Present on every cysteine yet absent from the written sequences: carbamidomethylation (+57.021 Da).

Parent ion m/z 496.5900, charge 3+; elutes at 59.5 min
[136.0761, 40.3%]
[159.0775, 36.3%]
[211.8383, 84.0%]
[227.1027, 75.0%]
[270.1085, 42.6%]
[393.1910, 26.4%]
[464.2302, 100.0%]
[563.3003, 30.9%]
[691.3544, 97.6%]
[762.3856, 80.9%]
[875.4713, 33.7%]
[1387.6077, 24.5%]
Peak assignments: 393.1910 y3 +SMR | 464.2302 y4 +A | 563.3003 y5 +V | 691.3544 y7 +GA | 762.3856 y8 +A | 875.4713 y9 +I | 270.1085 b3-H2O | 159.0775 a2 | 227.1027 internal PE
Suggested sequence: GETVPEIAGAVASMR
How sure: 90%
Modifications: none
Molecular formula: C62H106N18O22S
Calculated monoisotopic mass: 1486.7450 Da
Bonds covered: 6 of 14
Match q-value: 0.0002
From protein: Anthranilate phosphoribosyltransferase (trpD, Q57CZ9)
Taxon: Brucella abortus
Order taken from the database: G1-E6, G9-A10, S13-R15

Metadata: This sample is of Brucella abortus origin. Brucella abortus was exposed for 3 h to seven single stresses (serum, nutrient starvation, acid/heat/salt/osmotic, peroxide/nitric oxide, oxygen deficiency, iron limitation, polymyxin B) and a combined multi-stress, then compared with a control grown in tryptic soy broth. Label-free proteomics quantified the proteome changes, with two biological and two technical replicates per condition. The digest was prepared with trypsin. Tandem mass spectra were obtained on Q Exactive.